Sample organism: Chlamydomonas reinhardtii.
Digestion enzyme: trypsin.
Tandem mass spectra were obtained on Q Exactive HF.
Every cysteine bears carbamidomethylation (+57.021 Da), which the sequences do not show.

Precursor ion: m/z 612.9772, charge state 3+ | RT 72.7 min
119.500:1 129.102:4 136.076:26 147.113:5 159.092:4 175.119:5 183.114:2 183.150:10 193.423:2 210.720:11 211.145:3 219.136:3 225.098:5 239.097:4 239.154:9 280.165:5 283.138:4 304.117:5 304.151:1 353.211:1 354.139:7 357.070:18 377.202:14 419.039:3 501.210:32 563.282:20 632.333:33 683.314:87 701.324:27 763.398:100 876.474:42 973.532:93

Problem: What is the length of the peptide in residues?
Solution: The peptide has 15 residues.

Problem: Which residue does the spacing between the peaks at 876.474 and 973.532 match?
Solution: The difference is 97.058, which corresponds to proline (P), residue mass 97.053.

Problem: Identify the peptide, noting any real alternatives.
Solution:
* HSEFISYPISLWTEK (almost certain, 99%)

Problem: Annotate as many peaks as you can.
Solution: [(147.11, "y1"), (377.20, "y3"), (563.28, "y4"), (763.40, "y6"), (876.47, "y7"), (973.53, "y8"), (225.10, "b2"), (354.14, "b3"), (501.21, "b4"), (701.32, "b6"), (129.10, "y1-18"), (683.31, "b6-18"), (183.15, "int. PI-28"), (211.15, "int. PI"), (136.08, "immonium Y"), (159.09, "immonium W")]

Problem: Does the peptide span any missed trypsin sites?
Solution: No missed cleavages.

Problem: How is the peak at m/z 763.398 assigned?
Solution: For m/z 763.398, the assignment is y6: the last 6 residues (SLWTEK), charge 1+.

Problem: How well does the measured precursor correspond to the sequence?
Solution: With a calculated m/z of 612.9771, the error comes to +0.2 ppm.

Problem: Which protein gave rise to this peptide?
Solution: Histidine kinase/HSP90-like ATPase domain-containing protein (CHLRE_09g386750v5, A8J1U1), residues 201 to 215.